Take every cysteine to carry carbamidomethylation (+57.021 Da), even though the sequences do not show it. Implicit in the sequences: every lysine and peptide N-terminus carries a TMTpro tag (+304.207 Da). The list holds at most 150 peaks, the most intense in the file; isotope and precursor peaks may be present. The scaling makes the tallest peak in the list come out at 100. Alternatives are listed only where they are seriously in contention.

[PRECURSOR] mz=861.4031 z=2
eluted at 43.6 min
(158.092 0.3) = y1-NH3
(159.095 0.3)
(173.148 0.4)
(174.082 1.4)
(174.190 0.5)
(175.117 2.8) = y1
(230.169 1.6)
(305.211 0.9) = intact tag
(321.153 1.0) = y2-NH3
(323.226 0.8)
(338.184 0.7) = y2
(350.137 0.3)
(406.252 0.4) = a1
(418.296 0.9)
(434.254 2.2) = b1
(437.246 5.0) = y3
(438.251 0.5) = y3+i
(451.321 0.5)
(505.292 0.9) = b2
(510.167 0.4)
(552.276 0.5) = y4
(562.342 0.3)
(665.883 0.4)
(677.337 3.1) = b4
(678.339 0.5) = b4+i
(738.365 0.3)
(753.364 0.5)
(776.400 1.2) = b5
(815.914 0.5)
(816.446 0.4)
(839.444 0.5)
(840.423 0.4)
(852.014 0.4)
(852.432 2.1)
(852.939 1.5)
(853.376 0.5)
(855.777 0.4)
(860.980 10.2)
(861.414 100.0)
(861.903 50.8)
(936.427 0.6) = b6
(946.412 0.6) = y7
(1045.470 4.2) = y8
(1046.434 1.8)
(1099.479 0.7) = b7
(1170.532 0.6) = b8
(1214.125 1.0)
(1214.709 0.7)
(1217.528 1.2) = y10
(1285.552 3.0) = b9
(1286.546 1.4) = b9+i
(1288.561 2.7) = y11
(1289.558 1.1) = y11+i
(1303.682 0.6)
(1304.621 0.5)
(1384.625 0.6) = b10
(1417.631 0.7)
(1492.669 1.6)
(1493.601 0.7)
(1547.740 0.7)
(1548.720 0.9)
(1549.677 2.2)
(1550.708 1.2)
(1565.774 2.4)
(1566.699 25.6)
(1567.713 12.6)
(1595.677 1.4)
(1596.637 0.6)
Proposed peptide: EAGDVCYADVYR - 99%
Molecular formula: C68[13C]7H113N17[15N]2O25S | Monoisotopic mass: 1720.8051 Da | Mass error: -7.8 ppm | Intensity explained: 14% | Bonds covered: 10 of 11 | Order taken from the database: G3-D4

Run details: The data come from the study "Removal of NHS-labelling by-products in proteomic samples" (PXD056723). The study's record names Homo sapiens and Bos taurus. Conditions of this sample: strain: Expi293; material: cell line tryptic peptides; treatment: Tris quench. Enzymatic digestion was performed using trypsin. Data were collected with HCD fragmentation on Orbitrap Ascend.